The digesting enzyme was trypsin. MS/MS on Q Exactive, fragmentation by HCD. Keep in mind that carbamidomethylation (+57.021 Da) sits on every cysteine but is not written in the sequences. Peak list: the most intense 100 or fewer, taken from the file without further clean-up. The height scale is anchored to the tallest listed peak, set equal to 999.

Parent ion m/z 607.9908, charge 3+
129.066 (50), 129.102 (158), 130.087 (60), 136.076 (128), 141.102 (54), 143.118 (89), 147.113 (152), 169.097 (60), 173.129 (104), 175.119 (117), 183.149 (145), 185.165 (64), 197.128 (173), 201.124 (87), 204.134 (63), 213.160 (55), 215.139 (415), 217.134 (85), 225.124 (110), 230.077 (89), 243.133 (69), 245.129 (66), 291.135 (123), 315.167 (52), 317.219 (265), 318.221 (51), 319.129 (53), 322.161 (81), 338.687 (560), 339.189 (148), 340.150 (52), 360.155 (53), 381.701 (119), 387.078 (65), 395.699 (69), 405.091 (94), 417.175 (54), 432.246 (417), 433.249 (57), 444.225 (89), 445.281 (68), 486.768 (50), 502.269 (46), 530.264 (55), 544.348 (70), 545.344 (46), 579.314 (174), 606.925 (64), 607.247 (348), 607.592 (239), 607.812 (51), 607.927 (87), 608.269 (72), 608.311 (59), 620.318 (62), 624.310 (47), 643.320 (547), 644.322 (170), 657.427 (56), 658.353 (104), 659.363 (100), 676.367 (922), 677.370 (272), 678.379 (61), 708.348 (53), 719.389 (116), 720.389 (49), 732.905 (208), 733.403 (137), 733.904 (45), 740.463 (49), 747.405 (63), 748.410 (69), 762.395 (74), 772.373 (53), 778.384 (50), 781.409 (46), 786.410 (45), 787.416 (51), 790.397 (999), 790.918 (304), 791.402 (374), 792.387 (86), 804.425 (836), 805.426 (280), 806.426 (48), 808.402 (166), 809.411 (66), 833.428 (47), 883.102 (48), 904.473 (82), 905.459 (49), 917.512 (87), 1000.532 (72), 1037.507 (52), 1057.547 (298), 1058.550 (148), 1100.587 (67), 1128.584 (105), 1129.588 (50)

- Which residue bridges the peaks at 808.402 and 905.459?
  The gap equals 97.057 and corresponds to proline (P), which has a residue mass of 97.053.

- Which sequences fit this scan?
  ELDFRFPIGAPFN[+0.9840]GLK
Confidence: 0.99

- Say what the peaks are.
  * 676.367 = y6+
* 804.425 = y8+
* 338.687 = y6++
* 643.320 = b5-H2O+
* 432.246 = y4+
* 215.139 = a2+
* 1057.547 = b9-H2O+
* 805.426 = y8+ isotope
* 677.370 = y6+ isotope
* 317.219 = y3+
* 732.905 = y13++
* 579.314 = y5+
* 644.322 = b5-H2O+ isotope
* 808.402 = b6+
* 129.102 = y1-H2O+
* 147.113 = y1+
* 339.189 = y6++ isotope
* 1058.550 = b9-H2O+ isotope
* 733.403 = y13++ isotope
* 225.124 = b2-H2O+
* 1128.584 = b10-H2O+
* 444.225 = b7-H2O++
* 917.512 = y9+
* 217.134 = int FP-CO
* 322.161 = b5-H2O++
* 1000.532 = b8-H2O+
* 395.699 = b6-H2O++
* 243.133 = b2+
* 245.129 = int FP
* 809.411 = b6+ isotope
* 747.405 = y7+
* 678.379 = y6+ 2nd isotope
* 130.087 = y1-NH3+
* 169.097 = int AP
* 433.249 = y4+ isotope
* 530.264 = int PFN[+0.9840]GL
* 141.102 = int AP-CO
* 417.175 = int PFN[+0.9840]G
* 360.155 = int PFN[+0.9840]
* 340.150 = b3-H2O+
* 318.221 = y3+ isotope
* 129.066 = int GA
* 1129.588 = b10-H2O+ isotope
* 905.459 = b7+
* 806.426 = y8+ 2nd isotope
* 781.409 = y14-H2O++
* 733.904 = y13++ 2nd isotope

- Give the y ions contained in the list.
  y1, y3, y4, y5, y6, y7, y8, y9 and y13.

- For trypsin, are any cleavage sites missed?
  1, located after R5.

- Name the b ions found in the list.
  b2, b6 and b7.